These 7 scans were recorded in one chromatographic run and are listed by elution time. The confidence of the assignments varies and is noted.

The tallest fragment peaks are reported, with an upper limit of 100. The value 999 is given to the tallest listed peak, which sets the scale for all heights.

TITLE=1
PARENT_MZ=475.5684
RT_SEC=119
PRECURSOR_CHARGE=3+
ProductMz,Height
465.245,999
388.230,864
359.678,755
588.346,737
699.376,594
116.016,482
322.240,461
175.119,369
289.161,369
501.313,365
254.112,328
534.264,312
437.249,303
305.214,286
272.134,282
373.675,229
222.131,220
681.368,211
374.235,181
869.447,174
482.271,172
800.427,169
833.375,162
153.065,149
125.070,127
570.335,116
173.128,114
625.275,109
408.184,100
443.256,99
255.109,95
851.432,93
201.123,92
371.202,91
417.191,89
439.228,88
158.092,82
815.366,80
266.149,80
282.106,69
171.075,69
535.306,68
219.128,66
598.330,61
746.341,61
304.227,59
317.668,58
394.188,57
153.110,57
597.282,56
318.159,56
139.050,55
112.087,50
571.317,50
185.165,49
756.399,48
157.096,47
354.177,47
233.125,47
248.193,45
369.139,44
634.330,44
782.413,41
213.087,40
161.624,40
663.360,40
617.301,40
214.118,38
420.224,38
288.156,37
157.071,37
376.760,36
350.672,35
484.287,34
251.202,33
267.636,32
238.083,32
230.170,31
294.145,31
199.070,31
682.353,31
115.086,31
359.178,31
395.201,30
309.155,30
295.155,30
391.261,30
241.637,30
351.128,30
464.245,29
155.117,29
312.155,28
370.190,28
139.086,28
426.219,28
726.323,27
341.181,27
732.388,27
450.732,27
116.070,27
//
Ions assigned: y1 +R (175.119), y2 +N (289.161), y3 +V (388.230), y4 +L (501.313), y5 +S (588.346), y6 +E[Dehydrated] (699.376), y7 +T (800.427), b1 +[TMTpro]-C[Carbamidomethyl] (465.245), b2 +C[Carbamidomethyl] (625.275), b3 +T (726.323), y1-NH3 (158.092), y2-NH3 (272.134), y3-NH3 (371.202), y4-NH3 (484.287), y5-H2O (570.335), y5-NH3 (571.317), y6-H2O (681.368), y6-NH3 (682.353), y7-H2O (782.413), a1 (437.249), a2 (597.282), int. E[Dehydrated]S-CO (171.075), int. SL-CO (173.128), int. E[Dehydrated]S (199.070), int. SL (201.123), int. TE[Dehydrated] (213.087), int. VN (214.118), int. E[Dehydrated]SL-H2O (294.145), int. E[Dehydrated]SL (312.155), immonium R-NH3 (112.087), cleaved tag (305.214)
Likeliest peptide: [TMTpro]-C[Carbamidomethyl]C[Carbamidomethyl]TE[Dehydrated]SLVNR (prob. 90%)
Precursor error: -2.7 ppm
Bonds covered: 8 of 8

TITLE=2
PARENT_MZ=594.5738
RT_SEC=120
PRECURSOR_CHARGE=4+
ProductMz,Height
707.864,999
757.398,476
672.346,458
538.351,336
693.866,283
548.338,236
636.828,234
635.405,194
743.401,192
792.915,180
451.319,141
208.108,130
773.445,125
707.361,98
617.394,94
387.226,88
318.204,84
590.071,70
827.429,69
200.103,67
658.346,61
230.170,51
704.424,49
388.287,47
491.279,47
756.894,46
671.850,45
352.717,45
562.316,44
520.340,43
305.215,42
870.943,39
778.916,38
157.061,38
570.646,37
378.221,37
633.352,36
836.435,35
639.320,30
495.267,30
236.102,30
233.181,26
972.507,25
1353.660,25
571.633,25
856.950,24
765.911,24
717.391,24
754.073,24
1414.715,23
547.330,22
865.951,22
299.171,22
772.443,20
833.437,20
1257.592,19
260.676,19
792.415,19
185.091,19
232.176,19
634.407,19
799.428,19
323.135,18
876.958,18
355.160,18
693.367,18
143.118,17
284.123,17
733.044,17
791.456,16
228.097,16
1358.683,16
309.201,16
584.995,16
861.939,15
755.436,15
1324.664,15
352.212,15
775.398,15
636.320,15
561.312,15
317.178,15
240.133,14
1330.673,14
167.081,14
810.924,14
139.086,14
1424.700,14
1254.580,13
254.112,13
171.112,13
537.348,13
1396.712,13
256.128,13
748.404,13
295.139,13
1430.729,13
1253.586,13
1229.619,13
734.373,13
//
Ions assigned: y1 +K[TMTpro] (451.319), y2 +S (538.351), y3 +P (635.405), y3++ (318.204), y4 +S[Dehydrated] (704.424), y4++ (352.717), y5 +S (791.456), b2 +[TMTpro]-GE (491.279), b3 +A (562.316), b4 +A (633.352), b6 +AE (833.437), b7++ +R (495.267), b10++ +PGE (636.828), b11++ +A (672.346), b12 +A (1414.715), b12++ (707.864), b13++ +V (757.398), b14++ +A (792.915), b15++ +S (836.435), b16++ +S[Dehydrated] (870.943), y2-H2O (520.340), y2-H2O++ (260.676), y3-H2O (617.394), y3-H2O++ (309.201), y5-H2O (773.445), y5-H2O++ (387.226), b7-NH3 (972.507), b12-H2O (1396.712), b15-H2O++ (827.429), b16-H2O++ (861.939), precursor-H2O++++ (590.071), int. S[Dehydrated]P-CO (139.086), int. AV-CO (143.118), int. SS[Dehydrated] (157.061), int. S[Dehydrated]P (167.081), int. AV (171.112), int. PS (185.091), int. ASS[Dehydrated] (228.097), int. SS[Dehydrated]P-H2O (236.102), int. SS[Dehydrated]P (254.112), int. PGE (284.123), int. PGEA (355.160), cleaved tag (305.215)
Likeliest peptide: [TMTpro]-GEAAAERPGEAAVASS[Dehydrated]PSK[TMTpro] (prob. 85%)
Precursor error: -3.2 ppm
Bonds covered: 14 of 18
Protein match: Myristoylated alanine-rich C-kinase substrate (MARCKS, P29966)
Protein positions: 12-30

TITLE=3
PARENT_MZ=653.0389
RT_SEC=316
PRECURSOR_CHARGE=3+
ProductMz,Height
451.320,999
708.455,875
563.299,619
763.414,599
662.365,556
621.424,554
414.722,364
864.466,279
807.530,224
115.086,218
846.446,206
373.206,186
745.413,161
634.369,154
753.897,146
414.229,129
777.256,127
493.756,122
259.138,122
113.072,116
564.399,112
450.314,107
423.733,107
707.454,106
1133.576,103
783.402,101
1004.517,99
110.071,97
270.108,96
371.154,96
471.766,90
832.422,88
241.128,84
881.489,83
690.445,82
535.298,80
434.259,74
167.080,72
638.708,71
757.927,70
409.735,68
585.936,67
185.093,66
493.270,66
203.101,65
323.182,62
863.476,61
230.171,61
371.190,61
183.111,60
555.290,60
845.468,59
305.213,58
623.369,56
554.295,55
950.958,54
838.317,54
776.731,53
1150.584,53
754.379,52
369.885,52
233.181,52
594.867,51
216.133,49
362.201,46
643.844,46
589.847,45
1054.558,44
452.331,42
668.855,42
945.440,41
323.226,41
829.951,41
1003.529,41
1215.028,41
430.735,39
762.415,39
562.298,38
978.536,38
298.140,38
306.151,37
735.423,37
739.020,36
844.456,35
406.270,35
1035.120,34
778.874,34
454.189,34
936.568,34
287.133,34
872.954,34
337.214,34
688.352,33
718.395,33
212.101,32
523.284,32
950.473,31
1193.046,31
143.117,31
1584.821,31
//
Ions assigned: y1 +K[TMTpro] (451.320), y2 +I (564.399), y3 +G (621.424), y4 +S (708.455), y5 +V (807.530), y6 +E (936.568), b1 +[TMTpro]-E (434.259), b2 +E (563.299), b3 +V (662.365), b4 +T (763.414), b5 +T (864.466), b7 +R[Deamidated]E (1150.584), b9++ +VS (668.855), b11++ +GI (753.897), y4-H2O (690.445), b4-H2O (745.413), b5-H2O (846.446), b6-H2O (1003.529), b6-NH3 (1004.517), b7-NH3 (1133.576), b10-H2O++ (688.352), a1 (406.270), a2 (535.298), a3 (634.369), a4 (735.423), int. TT-H2O (185.093), int. TT (203.101), int. TR[Deamidated]-H2O (241.128), int. TR[Deamidated] (259.138), int. R[Deamidated]E (287.133), cleaved tag (305.213)
Likeliest peptide: [TMTpro]-EEVTTR[Deamidated]EVSGIK[TMTpro] (prob. 90%)
Precursor error: -3.9 ppm
Bonds covered: 11 of 11
Protein match: Lamin-B2 (LMNB2, Q03252)
Protein positions: 82-93

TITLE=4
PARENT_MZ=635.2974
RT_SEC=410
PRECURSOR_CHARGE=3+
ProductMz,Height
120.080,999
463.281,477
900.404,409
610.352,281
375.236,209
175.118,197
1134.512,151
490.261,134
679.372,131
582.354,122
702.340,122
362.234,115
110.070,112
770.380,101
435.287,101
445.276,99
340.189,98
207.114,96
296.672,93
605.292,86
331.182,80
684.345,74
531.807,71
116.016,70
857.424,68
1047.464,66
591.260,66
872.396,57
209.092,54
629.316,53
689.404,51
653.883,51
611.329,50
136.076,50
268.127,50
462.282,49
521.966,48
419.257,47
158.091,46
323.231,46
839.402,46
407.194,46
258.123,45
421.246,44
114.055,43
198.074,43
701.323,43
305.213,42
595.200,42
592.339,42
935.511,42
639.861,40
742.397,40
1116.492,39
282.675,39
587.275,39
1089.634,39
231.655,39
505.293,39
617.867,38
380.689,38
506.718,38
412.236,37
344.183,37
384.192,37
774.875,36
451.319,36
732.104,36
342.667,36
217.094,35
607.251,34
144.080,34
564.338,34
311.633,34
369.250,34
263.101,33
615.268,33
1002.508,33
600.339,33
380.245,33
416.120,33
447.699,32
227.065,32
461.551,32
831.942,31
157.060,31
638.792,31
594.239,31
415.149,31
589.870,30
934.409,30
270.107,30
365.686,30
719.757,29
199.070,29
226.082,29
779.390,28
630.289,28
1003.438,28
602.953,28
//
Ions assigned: y1 +R (175.118), y3 +SI (375.236), y4 +D (490.261), y5 +D (605.292), y6 +P (702.340), y8 +DT[Dehydrated] (900.404), y9 +F (1047.464), y10 +S (1134.512), b1 +[TMTpro]-G (362.234), b2 +T (463.281), b3 +F (610.352), b4 +C[Carbamidomethyl] (770.380), b5 +S (857.424), y1-NH3 (158.091), y5-H2O (587.275), y6-H2O++ (342.667), y7-H2O++ (384.192), y10-H2O (1116.492), b2-H2O (445.276), b3-H2O (592.339), b5-H2O (839.402), a2 (435.287), a3 (582.354), int. DT[Dehydrated] (199.070), int. FD (263.101), immonium F (120.080), cleaved tag (305.213)
Likeliest peptide: [TMTpro]-GTFC[Carbamidomethyl]SFDT[Dehydrated]PDDSIR (prob. 55%); else [TMTpro]-GTFC[Carbamidomethyl]SFD[Dehydrated]TPDDSIR (prob. 35%)
Protein match: 4-aminobutyrate aminotransferase, mitochondrial (ABAT, P80404)
Protein positions: 437-450

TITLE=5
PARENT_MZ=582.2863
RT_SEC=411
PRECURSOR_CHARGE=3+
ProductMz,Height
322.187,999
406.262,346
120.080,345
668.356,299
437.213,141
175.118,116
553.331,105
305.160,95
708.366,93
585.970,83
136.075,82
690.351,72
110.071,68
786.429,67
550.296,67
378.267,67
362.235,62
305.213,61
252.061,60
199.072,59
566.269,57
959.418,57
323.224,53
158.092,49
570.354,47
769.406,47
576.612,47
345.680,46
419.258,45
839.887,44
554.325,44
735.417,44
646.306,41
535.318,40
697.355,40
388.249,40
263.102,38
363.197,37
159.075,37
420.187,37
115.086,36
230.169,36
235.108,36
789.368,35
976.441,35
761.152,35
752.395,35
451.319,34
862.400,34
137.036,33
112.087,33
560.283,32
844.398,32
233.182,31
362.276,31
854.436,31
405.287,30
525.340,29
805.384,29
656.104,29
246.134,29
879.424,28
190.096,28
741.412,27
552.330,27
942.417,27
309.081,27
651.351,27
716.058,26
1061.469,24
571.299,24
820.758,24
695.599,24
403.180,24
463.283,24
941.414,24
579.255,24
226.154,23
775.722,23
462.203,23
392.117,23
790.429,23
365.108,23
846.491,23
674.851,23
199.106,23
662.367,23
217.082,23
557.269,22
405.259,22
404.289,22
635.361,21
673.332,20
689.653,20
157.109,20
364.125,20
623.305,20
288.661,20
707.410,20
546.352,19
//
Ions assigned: y1 +R (175.118), y2 +F (322.187), y3 +D (437.213), y4 +I (550.296), y5 +T (651.351), y6 +G (708.366), y7 +D[Dehydrated] (805.384), y8 +G (862.400), y9 +N (976.441), b1 +[TMTpro]-T (406.262), b2 +F (553.331), b3 +D (668.356), b4 +T (769.406), y1-H2O (157.109), y1-NH3 (158.092), y2-NH3 (305.160), y3-NH3 (420.187), y6-H2O (690.351), y6-H2O++ (345.680), y8-H2O (844.398), y9-NH3 (959.418), b2-H2O (535.318), a1 (378.267), a2 (525.340), a4 (741.412), precursor-NH3+++ (576.612), int. GT (159.075), int. DT-H2O (199.072), int. DT (217.082), int. FD-CO (235.108), int. FD (263.102), immonium R-NH3 (112.087), immonium F (120.080), cleaved tag (305.213)
Likeliest peptide: [TMTpro]-TFDTNGD[Dehydrated]GTIDFR (prob. 65%); else [TMTpro]-TFDTNGDGT[Dehydrated]IDFR (prob. 20%)
Protein match: Hippocalcin-like protein 1 (HPCAL1, P37235)
Protein positions: 71-83

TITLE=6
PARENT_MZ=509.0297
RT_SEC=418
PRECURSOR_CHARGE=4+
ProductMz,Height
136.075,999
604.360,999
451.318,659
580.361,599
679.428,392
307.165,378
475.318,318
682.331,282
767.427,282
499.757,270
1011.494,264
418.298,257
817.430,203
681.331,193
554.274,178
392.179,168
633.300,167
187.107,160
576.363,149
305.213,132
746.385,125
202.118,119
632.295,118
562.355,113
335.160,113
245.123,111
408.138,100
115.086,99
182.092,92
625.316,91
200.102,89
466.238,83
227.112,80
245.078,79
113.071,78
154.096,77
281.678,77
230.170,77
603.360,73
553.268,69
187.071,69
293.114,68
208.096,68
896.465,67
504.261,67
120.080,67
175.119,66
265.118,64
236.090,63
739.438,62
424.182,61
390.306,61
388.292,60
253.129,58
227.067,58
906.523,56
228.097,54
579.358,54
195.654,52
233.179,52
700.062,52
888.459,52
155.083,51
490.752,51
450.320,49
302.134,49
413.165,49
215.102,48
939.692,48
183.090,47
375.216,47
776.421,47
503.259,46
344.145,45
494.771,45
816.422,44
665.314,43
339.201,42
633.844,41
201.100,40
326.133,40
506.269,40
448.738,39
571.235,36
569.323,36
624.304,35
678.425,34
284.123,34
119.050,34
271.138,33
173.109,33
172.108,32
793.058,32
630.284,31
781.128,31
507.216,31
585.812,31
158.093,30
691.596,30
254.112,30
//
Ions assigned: y1 +K[TMTpro] (451.318), y2 +E (580.361), y3 +V (679.428), b1 +[TMTpro]-L (418.298), b2 +G (475.318), b3 +E (604.360), b4 +Y (767.427), b5 +E (896.465), b6 +D (1011.494), y2-H2O (562.355), y2-H2O++ (281.678), a1 (390.306), a3 (576.363), int. GE (187.071), int. VS (187.107), int. DV (215.102), int. ED-H2O (227.067), int. ED (245.078), int. EY-CO (265.118), int. DVS-H2O (284.123), int. EY (293.114), int. DVS (302.134), int. EDV-H2O (326.133), int. EDV (344.145), int. YED (408.138), immonium Y (136.075), cleaved tag (305.213)
Likeliest peptide: [TMTpro]-LGEYEDVSRVEK[TMTpro] as its M+1 isotope (prob. 90%)
Bonds covered: 9 of 11
Protein match: Tubulin-folding cofactor B (TBCB, Q99426)
Protein positions: 95-106

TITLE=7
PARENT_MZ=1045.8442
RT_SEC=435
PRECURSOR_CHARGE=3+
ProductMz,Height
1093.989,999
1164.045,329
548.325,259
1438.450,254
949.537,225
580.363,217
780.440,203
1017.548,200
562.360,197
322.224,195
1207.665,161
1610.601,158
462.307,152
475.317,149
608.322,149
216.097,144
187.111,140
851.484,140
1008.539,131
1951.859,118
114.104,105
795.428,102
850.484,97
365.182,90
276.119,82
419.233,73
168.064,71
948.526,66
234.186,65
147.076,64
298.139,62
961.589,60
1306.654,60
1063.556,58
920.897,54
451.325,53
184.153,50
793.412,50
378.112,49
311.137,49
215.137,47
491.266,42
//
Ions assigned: y1 +K[TMTpro] (451.325), y2 +E (580.363), y4 +EA (780.440), y5 +A (851.484), y6 +P (948.526), y7 +D (1063.556), b2++ +[TMTpro]-K[TMTpro]W (462.307), b4++ +SL (562.360), b13++ (1093.989), int. PAE (298.139), y6 iso1 (949.537)
Likeliest peptide: [TMTpro]-K[TMTpro]WSLEDDDDDEDDPAEAEK[TMTpro] as its M+1 isotope (prob. 90%)
Bonds covered: 8 of 18
Protein match: Probable ATP-dependent RNA helicase DDX46 (DDX46, Q7L014)
Protein positions: 197-215

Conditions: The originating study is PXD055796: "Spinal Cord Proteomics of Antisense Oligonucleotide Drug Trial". The sample was obtained from Homo sapiens. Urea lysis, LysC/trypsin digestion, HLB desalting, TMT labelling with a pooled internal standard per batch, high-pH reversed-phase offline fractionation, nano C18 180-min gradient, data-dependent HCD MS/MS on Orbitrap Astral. The sample: run type: fraction series; material: spinal cord tissue; extract: high-pH reversed-phase peptide fraction; fraction: 55. Digestion enzyme: trypsin. Fragment spectra were generated by HCD and measured on Orbitrap Astral.